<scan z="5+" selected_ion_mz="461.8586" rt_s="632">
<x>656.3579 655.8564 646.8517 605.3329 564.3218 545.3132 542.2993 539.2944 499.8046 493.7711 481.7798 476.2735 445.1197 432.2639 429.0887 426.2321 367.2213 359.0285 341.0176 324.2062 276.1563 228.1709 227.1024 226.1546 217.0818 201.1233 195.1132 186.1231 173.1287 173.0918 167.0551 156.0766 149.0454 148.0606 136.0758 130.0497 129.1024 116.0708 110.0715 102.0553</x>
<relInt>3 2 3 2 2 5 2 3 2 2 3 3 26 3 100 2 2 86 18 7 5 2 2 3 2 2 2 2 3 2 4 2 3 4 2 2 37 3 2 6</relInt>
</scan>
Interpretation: VKKEGGKATVETDTGKTVTVKE [90%]
Modifications: none; Elemental formula: C98H173N27O36; Mass error: +1.3 ppm; Matched intensity: 9%; Backbone bonds with an ion: 8 of 21; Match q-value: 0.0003; Order not shown by the fragments: V1-K2, K3-V10, T14-V18, T19-V20
Assigned peaks: {"148.0606": "y1", "276.1563": "y2", "476.2735": "y4", "481.7798": "y9^2", "539.2944": "y10^2", "228.1709": "b2", "499.8046": "b10^2", "564.3218": "b11^2", "130.0497": "y1-18", "102.0553": "E immonium"}

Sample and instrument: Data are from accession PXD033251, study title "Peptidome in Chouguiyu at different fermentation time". Sample: Siniperca chuatsi. Recorded for this sample: material: fermented fish (Chouguiyu); treatment: spontaneous fermentation; time: 8 days fermentation; extract: peptide extract (0.01 M HCl, ethanol deproteinised). Measurement was carried out with no protease digestion. Instrument used: Q Exactive HF. Fragmentation used: HCD.